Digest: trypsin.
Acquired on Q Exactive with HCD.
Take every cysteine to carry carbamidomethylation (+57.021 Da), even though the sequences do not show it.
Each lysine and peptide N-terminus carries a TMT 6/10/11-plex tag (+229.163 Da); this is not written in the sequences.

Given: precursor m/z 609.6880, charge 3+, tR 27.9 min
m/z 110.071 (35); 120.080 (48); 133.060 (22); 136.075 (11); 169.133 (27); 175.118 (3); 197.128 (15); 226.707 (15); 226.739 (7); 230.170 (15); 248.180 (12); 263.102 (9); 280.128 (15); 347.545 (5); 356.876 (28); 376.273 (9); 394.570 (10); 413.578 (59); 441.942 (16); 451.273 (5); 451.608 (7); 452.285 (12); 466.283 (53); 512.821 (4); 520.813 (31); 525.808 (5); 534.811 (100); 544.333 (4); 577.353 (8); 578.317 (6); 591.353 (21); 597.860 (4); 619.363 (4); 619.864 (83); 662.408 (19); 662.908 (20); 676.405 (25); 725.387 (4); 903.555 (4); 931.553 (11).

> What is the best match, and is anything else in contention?
KGGTEHLGLPVFN - 0.99

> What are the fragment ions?
mz,ion
110.071,Imm-H
120.080,Imm-F
133.060,y1
169.133,int. PV-CO
197.128,int. PV
230.170,whole tag
263.102,y2-NH3
280.128,y2
466.283,b5²⁺
525.808,b6-H2O²⁺
534.811,b6²⁺
591.353,b7²⁺
619.864,b8²⁺
676.405,b9²⁺
903.555,a5
931.553,b5

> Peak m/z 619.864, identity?
m/z 619.864 = b8²⁺; the first 8 residues (KGGTEHLG), charge 2+.

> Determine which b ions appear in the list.
b5, b6, b7, b8 and b9.

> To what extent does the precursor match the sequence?
The mass error is -1.9 ppm, as the calculated m/z is 609.6891.